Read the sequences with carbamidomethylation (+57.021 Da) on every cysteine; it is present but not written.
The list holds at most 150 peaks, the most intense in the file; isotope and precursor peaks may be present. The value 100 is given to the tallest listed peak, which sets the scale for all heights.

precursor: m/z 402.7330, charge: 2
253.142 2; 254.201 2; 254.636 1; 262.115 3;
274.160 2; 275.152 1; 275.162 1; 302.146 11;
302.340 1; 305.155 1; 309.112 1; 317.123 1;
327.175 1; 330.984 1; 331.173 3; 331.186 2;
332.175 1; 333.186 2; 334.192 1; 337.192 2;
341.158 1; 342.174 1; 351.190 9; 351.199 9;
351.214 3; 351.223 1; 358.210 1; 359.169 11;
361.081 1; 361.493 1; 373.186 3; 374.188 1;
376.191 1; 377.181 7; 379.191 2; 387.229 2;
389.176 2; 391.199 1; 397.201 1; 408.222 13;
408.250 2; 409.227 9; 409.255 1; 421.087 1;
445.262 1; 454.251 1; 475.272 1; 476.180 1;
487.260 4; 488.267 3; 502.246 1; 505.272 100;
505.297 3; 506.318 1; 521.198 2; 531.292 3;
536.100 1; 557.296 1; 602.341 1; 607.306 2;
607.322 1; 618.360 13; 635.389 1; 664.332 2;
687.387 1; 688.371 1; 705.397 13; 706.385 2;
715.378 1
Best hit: VSIPGFGK
Confidence: 0.99
Mods: none | Molecular formula: C38H61N9O10 | Monoisotopic mass: 803.4541 Da | Precursor error: -3.3 ppm | Explained intensity: 58% | Bonds covered: 5 of 7 | Protein: DNA-binding protein HU (CCNA_02416, A0A0H3CAE3) | Residues: 43-50 | Taxon: Caulobacter vibrioides | Precursor neutral mass: 803.451 Da | Cleavage: one end was not made by the enzyme | Residues whose order the peaks leave open: F6-K8
Peak assignments:
351.20: y3
408.22: y4
505.27: y5
253.14: y5++
618.36: y6
705.40: y7
391.20: y4-NH3
687.39: y7-H2O
688.37: y7-NH3
359.17: int. PGFG

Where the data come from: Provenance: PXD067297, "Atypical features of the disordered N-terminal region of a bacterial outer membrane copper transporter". The specimen is from Caulobacter vibrioides NA1000. Recorded for this sample: strain: NA1000; medium: PYE. For digestion, trypsin was used. The mass spectrometer used for acquisition was timsTOF Pro.